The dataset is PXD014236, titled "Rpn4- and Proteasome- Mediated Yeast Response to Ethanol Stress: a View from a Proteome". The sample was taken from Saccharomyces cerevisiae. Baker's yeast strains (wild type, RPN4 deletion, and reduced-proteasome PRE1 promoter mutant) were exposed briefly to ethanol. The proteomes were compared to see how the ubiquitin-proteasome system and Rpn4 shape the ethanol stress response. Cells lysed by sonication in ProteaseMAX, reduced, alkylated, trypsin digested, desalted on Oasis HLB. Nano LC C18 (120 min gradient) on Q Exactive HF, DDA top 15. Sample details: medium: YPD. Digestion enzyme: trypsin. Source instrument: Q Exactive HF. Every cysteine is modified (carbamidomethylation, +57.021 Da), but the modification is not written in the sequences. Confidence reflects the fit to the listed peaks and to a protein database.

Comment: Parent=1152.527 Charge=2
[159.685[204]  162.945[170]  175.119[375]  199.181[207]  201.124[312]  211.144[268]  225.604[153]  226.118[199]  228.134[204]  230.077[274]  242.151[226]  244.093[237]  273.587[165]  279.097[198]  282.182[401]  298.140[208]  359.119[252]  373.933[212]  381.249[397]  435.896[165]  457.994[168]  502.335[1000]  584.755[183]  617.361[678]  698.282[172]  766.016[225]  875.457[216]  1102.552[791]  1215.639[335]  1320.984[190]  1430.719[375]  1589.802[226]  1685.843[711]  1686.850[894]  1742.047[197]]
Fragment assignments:
y1 175.119
y4 502.335
y5 617.361
y10 1102.552
y11 1215.639
y13 1430.719
y16 1685.843
int. EDN 359.119
y16 isotope 1686.850
Top candidate: MEDNEPSATNINNAADDTILR, probability 90%
Protein: Tyrosine-protein phosphatase CDC14 (CDC14, Q00684)
Taxon: Saccharomyces cerevisiae
Order taken from the database: M1-E5, P6-A8, T9-N10, N12-D16, T18-L20